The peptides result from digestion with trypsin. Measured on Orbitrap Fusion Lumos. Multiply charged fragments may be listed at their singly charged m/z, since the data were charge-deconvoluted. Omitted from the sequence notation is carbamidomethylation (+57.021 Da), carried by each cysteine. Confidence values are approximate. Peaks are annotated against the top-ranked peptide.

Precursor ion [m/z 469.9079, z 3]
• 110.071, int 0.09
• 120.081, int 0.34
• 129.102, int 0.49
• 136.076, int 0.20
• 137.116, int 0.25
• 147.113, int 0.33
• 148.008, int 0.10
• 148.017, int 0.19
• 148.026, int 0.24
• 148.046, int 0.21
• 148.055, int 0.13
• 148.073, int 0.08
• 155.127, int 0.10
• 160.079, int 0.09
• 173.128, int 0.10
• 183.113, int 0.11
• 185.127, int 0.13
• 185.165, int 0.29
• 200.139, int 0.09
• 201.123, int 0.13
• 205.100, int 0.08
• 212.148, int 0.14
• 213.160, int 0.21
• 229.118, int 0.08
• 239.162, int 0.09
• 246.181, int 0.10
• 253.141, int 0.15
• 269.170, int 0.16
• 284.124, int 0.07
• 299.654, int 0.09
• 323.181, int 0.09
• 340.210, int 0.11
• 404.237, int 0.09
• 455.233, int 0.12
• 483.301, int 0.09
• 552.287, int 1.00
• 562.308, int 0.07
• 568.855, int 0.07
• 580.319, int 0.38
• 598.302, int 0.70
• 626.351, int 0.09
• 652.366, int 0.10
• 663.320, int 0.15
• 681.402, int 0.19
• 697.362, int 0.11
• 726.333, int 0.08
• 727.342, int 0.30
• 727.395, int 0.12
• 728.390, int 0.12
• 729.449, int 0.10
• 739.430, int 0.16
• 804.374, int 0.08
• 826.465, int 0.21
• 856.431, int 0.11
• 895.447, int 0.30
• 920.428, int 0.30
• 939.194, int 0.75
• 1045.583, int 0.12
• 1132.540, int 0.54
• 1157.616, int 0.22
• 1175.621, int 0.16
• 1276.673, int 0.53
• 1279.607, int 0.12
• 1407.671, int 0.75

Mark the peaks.
immonium F 120.081, y_1-H2O 137.116, y_1 155.127, y_2 269.170, y_4 455.233, y_5 552.287, b_6-H2O 562.308, b_6 580.319, y_6-H2O 663.320, b_7 727.395, b_8 856.431

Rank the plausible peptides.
{"K[Label:13C(6)15N(2)]GTVEGFEPADNK[Label:13C(6)15N(2)]": 0.95}

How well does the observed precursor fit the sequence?
The m/z calculates to 469.9077, so the error is +0.4 ppm.